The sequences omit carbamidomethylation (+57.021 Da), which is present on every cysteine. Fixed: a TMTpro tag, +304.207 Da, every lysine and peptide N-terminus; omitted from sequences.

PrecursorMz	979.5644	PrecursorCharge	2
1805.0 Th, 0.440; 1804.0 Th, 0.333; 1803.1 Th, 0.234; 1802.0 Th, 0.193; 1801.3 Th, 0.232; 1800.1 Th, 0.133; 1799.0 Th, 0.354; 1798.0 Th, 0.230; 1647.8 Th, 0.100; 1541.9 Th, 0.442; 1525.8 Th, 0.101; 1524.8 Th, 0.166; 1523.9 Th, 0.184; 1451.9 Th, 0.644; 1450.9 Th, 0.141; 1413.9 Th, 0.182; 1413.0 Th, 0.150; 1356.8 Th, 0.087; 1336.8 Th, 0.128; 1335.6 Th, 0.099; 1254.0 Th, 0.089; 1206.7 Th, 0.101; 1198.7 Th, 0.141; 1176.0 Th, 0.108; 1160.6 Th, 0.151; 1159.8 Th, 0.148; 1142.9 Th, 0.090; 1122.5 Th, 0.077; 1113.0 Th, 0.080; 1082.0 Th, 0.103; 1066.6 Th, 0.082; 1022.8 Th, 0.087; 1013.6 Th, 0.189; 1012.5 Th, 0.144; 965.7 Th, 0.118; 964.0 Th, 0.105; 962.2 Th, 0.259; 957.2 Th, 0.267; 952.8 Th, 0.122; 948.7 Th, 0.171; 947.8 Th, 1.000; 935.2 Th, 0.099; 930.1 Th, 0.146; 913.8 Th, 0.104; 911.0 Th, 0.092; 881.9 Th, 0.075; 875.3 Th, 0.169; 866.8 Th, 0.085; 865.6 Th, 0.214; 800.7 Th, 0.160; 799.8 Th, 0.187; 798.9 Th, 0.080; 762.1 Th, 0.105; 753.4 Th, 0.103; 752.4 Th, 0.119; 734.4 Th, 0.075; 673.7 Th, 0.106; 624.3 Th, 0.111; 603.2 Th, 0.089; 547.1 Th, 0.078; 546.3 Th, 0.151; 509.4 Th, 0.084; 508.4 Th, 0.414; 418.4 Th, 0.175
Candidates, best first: {"IQGPVFFLEDGK": "confident"}
Calculated mass: 1957.1170 Da
Cleavages seen: 7 of 11
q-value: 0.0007
Labelled peaks:
m/z 508.4: y2
m/z 865.6: y5
m/z 1523.9: y11-NH3
m/z 418.4: b1
m/z 1524.8: y11-NH3 iso1
m/z 546.3: b2
m/z 1413.0: y10
m/z 1159.8: y7
m/z 1012.5: y6
m/z 1450.9: b10
m/z 752.4: y4
m/z 762.1: y11-H2O++
m/z 1206.7: b8
m/z 866.8: y5 iso1
m/z 509.4: y2 iso1
m/z 734.4: y4-H2O

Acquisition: Species of origin: Homo sapiens. Conditions of this sample: strain: HEK293T; material: cell lysate, soluble fraction after heating; treatment: thermal gradient 42-62 °C (PISA); fraction: 2. Digestion enzyme: trypsin. Mass spectrometer Orbitrap Eclipse, fragmentation CID. Expect fragment mass errors of up to 0.5 m/z.